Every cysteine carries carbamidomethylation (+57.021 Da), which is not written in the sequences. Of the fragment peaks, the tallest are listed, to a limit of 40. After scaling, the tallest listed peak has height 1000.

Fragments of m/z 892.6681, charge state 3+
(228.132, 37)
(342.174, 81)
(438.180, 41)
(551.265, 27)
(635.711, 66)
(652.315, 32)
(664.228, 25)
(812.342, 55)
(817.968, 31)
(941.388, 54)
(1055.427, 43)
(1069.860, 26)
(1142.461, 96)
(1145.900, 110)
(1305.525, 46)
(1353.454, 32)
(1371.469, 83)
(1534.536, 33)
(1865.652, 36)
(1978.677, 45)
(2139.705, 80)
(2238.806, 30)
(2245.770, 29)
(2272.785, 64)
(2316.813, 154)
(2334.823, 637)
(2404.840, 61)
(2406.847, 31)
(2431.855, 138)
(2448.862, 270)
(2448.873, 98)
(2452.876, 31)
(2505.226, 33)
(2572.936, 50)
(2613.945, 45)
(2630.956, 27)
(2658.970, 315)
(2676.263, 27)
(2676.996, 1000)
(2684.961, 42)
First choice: NLNPVCGTDM(ox)NTYSNECTLCMK with a calcium ion in place of two protons (+37.947 Da); the site is not settled
Reliability: 0.90
Other candidates: nothing close
Source protein: Serine protease inhibitor Kazal-type 2 (Spink2, Q8BMY7)
Protein positions: 49-70
Observed mass: 2674.982 Da
Annotated peaks:
(228.132, 37) = b2
(342.174, 81) = b3
(438.180, 41) = y3
(551.265, 27) = y4
(635.711, 66) = ?
(652.315, 32) = y5
(664.228, 25) = ?
(812.342, 55) = y6
(817.968, 31) = ?
(941.388, 54) = y7
(1055.427, 43) = y8
(1069.860, 26) = y17++
(1142.461, 96) = y9
(1145.900, 110) = ?
(1305.525, 46) = y10
(1353.454, 32) = b12-H2O
(1371.469, 83) = b12
(1534.536, 33) = b13
(1865.652, 36) = ?
(1978.677, 45) = y16
(2139.705, 80) = ?
(2238.806, 30) = b19
(2245.770, 29) = ?
(2272.785, 64) = ?
(2316.813, 154) = y19-H2O
(2334.823, 637) = y19
(2404.840, 61) = ?
(2406.847, 31) = ?
(2431.855, 138) = y20-NH3
(2448.862, 270) = ?
(2448.873, 98) = y20
(2452.876, 31) = ?
(2505.226, 33) = ?
(2572.936, 50) = ?
(2613.945, 45) = ?
(2630.956, 27) = ?
(2658.970, 315) = ?
(2676.263, 27) = ?
(2676.996, 1000) = ?
(2684.961, 42) = ?

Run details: Biological source: Mus musculus. The sample: material: sperm from caudal epididymis; time: 8 weeks old; multiplexed genotypes: Tmem232 knockout and wild type. Protein cleavage by trypsin. The experiment used timsTOF Pro as its mass spectrometer. Fragments with a clear isotope pattern were recalculated as singly charged ions.